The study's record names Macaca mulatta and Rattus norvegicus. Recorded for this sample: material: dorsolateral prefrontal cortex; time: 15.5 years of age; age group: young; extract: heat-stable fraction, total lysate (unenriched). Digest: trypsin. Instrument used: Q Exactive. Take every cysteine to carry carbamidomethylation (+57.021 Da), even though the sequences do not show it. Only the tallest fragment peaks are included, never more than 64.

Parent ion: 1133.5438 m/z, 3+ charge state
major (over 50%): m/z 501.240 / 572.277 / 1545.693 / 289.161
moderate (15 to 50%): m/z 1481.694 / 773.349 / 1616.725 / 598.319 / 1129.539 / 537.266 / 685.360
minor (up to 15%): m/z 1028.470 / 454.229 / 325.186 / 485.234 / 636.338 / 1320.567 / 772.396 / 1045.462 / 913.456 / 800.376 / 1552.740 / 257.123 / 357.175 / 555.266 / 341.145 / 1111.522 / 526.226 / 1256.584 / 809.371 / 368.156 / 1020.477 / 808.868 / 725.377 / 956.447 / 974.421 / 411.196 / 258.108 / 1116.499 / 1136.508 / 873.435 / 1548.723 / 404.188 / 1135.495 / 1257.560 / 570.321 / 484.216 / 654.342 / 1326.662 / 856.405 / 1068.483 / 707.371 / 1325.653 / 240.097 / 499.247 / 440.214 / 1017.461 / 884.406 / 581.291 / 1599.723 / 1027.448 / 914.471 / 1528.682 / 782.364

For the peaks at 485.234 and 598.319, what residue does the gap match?
The match is leucine or isoleucine (L/I): gap 113.085, residue mass 113.084.

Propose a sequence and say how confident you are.
VEQQLSDLDTPVQETVAPQGQDM[Oxidation]TSIAPDNR
Probability: 99%

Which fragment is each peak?
int EQ-H2O at 240.097 | int QQ at 257.123 | int EQ at 258.108 | y2 at 289.161 | int PVQ at 325.186 | b3 at 357.175 | y3 at 404.188 | int PQGQ at 411.196 | int PVQE at 454.229 | y4-NH3 at 484.216 | b4 at 485.234 | int EQQL at 499.247 | y4 at 501.240 | int PQGQD at 526.226 | a5 at 570.321 | y5 at 572.277 | b5-NH3 at 581.291 | b5 at 598.319 | int PVQETV at 654.342 | y7 at 772.396 | y14++ at 773.349 | b7-H2O at 782.364 | b7 at 800.376 | y15++ at 808.868 | y15++ M+1 at 809.371 | y8-NH3 at 856.405 | y8 at 873.435 | b8 at 913.456 | y9 at 1020.477 | b10-H2O at 1111.522 | b10 at 1129.539 | y10 at 1135.495 | y12-CH4SO at 1256.584 | b12 at 1325.653 | b12 M+1 at 1326.662 | y14-CH4SO at 1481.694 | y14 at 1545.693 | y15 at 1616.725

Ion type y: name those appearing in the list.
y2, y3, y4, y5, y7, y8, y9, y10, y14 and y15.

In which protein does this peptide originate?
Ankyrin 2 (ANK2, F7H4E8, Macaca mulatta), residues 3353 to 3383; the same sequence is also encoded elsewhere (other genes: 1).

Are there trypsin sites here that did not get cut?
None.

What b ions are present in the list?
b3, b4, b5, b7, b8, b10 and b12.